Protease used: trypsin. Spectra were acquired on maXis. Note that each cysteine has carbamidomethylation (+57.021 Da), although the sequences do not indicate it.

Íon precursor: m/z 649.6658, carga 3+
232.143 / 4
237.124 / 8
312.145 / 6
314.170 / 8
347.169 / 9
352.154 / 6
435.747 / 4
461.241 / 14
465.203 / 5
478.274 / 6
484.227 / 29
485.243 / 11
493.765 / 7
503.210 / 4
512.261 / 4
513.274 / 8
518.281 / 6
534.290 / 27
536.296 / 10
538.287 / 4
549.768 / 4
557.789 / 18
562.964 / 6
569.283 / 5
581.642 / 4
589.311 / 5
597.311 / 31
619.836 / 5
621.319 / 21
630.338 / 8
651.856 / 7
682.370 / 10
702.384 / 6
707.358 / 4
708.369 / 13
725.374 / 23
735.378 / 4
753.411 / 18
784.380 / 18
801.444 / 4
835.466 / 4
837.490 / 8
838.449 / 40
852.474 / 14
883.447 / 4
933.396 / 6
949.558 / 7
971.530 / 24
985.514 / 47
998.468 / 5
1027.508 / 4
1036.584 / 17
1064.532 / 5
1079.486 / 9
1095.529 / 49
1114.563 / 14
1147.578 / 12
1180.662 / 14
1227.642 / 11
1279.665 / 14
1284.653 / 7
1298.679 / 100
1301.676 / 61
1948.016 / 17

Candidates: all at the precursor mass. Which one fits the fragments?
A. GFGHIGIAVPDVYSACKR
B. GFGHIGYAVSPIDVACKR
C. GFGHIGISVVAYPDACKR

Candidate A.

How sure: 99%
Annotated peaks: 1095.529 is y9, 534.290 is y4, 621.319 is y5, 753.411 is b8, 784.380 is y6, 852.474 is b9, 682.370 is b7, 569.283 is b6, 998.468 is y8, 883.447 is y7, 512.261 is b5, 707.358 is b14 2+, 581.642 is y16 3+